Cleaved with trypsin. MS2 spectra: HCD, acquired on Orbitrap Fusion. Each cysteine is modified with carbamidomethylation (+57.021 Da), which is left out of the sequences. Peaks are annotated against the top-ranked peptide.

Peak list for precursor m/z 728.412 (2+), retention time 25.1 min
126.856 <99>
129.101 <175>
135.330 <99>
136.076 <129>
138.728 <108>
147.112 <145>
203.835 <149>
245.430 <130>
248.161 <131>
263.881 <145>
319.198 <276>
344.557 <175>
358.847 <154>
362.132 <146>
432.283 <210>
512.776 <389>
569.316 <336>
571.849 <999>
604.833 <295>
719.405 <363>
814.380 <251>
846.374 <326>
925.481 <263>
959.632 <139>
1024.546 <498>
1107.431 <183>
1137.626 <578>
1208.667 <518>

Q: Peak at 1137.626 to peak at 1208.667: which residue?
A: Subtraction gives 71.041, which matches the residue mass of alanine (A) (71.037).

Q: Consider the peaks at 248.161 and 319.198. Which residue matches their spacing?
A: Between the peaks lies a gap of 71.037, matching alanine (A), for which the residue mass is 71.037.

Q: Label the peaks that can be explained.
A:
129.101 → y1-H2O
147.112 → y1
248.161 → y2
319.198 → y3
432.283 → y4
512.776 → b9 2+
569.316 → b10 2+
571.849 → y10 2+
604.833 → b11 2+
719.405 → p-H2O 2+
925.481 → b8
1024.546 → b9
1137.626 → b10
1208.667 → b11

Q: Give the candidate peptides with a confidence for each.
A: PTDIRDQVVIATK, 99%

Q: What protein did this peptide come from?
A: L-glyceraldehyde 3-phosphate reductase (gpr4, A0A0D8FRD9), residues 71 to 83.

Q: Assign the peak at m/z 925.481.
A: You are looking at b8 at m/z 925.481, which corresponds to the first 8 residues (PTDIRDQV), charge 1+.

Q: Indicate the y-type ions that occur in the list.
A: y1, y2, y3, y4 and y10.

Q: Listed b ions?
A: b8, b9, b10 and b11.